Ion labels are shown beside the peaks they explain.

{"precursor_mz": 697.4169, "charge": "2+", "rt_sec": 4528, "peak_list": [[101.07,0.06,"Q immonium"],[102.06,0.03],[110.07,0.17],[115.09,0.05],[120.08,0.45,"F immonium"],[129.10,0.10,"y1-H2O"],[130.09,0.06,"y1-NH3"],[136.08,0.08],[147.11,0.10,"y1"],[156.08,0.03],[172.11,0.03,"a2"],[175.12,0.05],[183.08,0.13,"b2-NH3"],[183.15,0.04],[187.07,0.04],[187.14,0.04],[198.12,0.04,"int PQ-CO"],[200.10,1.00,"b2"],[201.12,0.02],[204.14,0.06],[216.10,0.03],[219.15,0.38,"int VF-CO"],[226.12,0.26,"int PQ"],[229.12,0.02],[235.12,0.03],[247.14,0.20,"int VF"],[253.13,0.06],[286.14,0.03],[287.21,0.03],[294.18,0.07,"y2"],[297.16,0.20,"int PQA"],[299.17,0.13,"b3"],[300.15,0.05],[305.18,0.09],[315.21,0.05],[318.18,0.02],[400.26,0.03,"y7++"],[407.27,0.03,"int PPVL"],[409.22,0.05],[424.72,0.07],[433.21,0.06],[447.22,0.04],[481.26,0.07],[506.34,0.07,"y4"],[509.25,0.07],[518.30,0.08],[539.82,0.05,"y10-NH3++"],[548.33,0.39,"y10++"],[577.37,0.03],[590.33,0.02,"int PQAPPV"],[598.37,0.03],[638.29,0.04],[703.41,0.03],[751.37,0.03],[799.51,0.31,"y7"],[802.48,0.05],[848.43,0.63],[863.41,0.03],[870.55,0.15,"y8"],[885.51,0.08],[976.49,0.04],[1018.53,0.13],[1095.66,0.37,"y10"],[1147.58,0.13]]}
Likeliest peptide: AQVPQAPPVLVFK, almost certain, 98%
Calculated mass: 1392.8129 Da | Matched intensity: 63% | Bonds covered: 7 of 12 | From protein: Aspartate aminotransferase, cytoplasmic (Got1, P05201) | Residues: 8-20 | Neutral mass: 1392.819 Da

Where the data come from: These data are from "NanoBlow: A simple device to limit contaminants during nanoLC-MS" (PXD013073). Sample organism: Mus musculus. Conditions of this sample: material: brain tryptic digest; dose: 100 ng peptide injected. Proteolysis: trypsin. Instrument: Q Exactive; fragmentation: HCD.